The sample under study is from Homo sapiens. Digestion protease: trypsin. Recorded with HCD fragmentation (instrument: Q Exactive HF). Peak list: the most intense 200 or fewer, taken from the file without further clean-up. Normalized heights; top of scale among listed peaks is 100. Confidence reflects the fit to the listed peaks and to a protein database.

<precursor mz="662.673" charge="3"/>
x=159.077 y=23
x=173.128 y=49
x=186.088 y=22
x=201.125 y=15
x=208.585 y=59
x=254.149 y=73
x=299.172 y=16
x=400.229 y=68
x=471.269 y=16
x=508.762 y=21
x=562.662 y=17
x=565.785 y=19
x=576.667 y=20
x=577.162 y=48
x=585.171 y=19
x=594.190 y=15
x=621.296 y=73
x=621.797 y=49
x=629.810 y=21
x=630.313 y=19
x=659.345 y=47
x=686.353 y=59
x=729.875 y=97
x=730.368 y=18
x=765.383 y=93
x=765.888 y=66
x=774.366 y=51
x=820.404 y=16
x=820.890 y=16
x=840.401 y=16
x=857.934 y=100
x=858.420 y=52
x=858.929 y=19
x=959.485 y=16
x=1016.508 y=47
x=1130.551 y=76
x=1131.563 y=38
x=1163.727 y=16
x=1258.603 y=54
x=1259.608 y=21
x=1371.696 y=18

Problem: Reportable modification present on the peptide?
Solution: Yes. Modification(s): carbamidomethylation on K12.

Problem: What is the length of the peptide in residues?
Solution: The peptide is 19 residues long.

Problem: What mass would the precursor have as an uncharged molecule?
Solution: 1984.997 Da, obtained as 3 × (m/z − 1.00728).

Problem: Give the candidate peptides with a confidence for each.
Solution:
1. ASLGQASIQNGK(cam)DSTAPQR (confidence 0.85)

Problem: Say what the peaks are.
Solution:
400.23 → y3
471.27 → y4
659.35 → y6
774.37 → y7
959.49 → y8
1016.51 → y9
508.76 → y9++
1130.55 → y10
565.79 → y10++
1258.60 → y11
629.81 → y11++
1371.70 → y12
686.35 → y12++
729.88 → y13++
765.38 → y14++
857.93 → y16++
159.08 → b2
621.30 → y11-NH3++
820.40 → y15-H2O++
820.89 → y15-NH3++
254.15 → b3-H2O
173.13 → int(SL-CO)
186.09 → int(GQ)
201.13 → int(SL)
299.17 → int(LGQ)
621.80 → y11-NH3++ isotope
630.31 → y11++ isotope
765.89 → y14++ isotope
1131.56 → y10 isotope
1259.61 → y11 isotope

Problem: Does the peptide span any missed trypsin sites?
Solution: None present.